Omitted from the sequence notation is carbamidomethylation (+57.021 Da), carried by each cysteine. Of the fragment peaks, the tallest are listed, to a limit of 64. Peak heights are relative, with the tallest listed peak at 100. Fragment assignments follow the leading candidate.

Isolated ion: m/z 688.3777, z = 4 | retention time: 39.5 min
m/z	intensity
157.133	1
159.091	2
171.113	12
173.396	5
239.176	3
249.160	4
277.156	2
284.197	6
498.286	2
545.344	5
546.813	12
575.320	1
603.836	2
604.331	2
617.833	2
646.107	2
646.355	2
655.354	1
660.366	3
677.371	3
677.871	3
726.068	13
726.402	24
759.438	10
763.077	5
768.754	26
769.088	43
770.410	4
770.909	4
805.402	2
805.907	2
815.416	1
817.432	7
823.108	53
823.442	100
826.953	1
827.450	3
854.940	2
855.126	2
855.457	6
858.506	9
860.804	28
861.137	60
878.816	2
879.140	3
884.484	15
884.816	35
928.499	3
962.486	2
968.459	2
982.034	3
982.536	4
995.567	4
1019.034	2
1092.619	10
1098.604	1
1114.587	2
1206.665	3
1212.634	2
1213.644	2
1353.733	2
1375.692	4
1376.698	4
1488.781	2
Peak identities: y5+ at 545.344, y6+ at 660.366, y7+ at 759.438, y8+ at 858.506, y9+ at 995.567, y9++ at 498.286, y10+ at 1092.619, y10++ at 546.813, y11+ at 1206.665, y11++ at 603.836, y12+ at 1353.733, y12++ at 677.371, y13++ at 770.410, y14++ at 826.953, y18++ at 982.034, y20+++ at 726.068, y21+++ at 768.754, y22+++ at 823.108, y23+++ at 860.804, y24+++ at 884.484, b2+ at 171.113, b3+ at 284.197, b5+ at 575.320, b11+ at 1098.604, imm. W at 159.091, y12++ isotope at 677.871, y20+++ isotope at 726.402, y21+++ isotope at 769.088, y13++ isotope at 770.909, y22+++ isotope at 823.442, y23+++ isotope at 861.137, y24+++ isotope at 884.816, y18++ isotope at 982.536
Top hit: VAIYQGRPGGVLWFNPHVVDLTGVR 99%
Modifications: none | Formula: C128H196N36O32 | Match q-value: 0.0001 | Species: Ferrimicrobium acidiphilum | Order taken from the database: G6-R7, P8-V11, L21-R25

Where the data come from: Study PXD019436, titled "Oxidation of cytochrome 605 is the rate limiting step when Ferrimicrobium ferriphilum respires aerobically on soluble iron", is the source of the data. The material is from Ferrimicrobium acidiphilum DSM 19497. The sample: run type: fraction series; strain: DSM 19497; material: cells; fraction: basic reverse phase fraction 06. The proteins had been digested by trypsin. MS2 spectra: HCD, acquired on Orbitrap Fusion.